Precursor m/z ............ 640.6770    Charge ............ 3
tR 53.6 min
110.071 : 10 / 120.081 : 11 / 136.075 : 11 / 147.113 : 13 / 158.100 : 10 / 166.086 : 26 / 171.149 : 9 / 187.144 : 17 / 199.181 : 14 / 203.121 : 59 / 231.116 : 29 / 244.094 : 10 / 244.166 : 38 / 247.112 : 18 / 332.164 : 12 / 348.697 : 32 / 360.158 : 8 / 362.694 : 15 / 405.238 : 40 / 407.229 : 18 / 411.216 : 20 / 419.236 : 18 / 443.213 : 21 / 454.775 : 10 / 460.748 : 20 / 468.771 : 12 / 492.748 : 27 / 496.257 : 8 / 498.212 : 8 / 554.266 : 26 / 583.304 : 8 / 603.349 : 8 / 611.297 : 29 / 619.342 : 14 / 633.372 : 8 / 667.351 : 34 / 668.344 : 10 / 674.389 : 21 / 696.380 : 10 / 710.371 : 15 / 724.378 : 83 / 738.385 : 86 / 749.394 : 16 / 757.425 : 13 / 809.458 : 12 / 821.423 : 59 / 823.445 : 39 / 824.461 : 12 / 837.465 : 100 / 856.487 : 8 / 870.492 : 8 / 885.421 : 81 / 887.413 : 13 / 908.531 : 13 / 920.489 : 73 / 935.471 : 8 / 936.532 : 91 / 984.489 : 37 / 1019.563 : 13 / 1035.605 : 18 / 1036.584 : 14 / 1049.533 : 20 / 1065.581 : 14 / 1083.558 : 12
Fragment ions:
ion	m/z
imm(H)	110.071
imm(Y)	136.075
y1	147.113
a2	199.181
y2	244.166
internal VM[Oxidation]	247.112
internal M[Oxidation]AI	332.164
b6^2	362.694
y3	407.229
y7-CH4SO^2	411.216
b7^2	419.236
y7^2	443.213
y8-CH4SO^2	460.748
b8^2	468.771
y8^2	492.748
internal LSHC[Carbamidomethyl]	498.212
y4	554.266
a5	583.304
y5-CH4SO	603.349
b5	611.297
prec-CH4SO^3	619.342
y5	667.351
y6-CH4SO	674.389
b6	724.378
y6	738.385
y7-CH4SO	821.423
b7	837.465
y7	885.421
y8-CH4SO	920.489
b8	936.532
y8	984.489
y9-CH4SO	1019.563
b9	1035.605
y9	1083.558
Leading candidate: LLSHC[Carbamidomethyl]ILVVM[Oxidation]AIM[Oxidation]YPK
Probability: 99%
Mods: carbamidomethylation on C5, oxidation on M10 and oxidation on M13; Formula: C87H146N20O22S3; Calculated monoisotopic mass: 1919.0083 Da; Matched intensity: 68%; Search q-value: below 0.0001; Observed mass: 1919.009 Da

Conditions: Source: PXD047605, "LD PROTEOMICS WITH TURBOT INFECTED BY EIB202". The sample analysed here came from Scophthalmus maximus. Sample conditions: material: liver lipid droplets; time: 48 hours post-injection; treatment: PBS injection (control). The peptides result from digestion with trypsin. For these measurements the instrument was Q Exactive HF and fragmentation was done by HCD.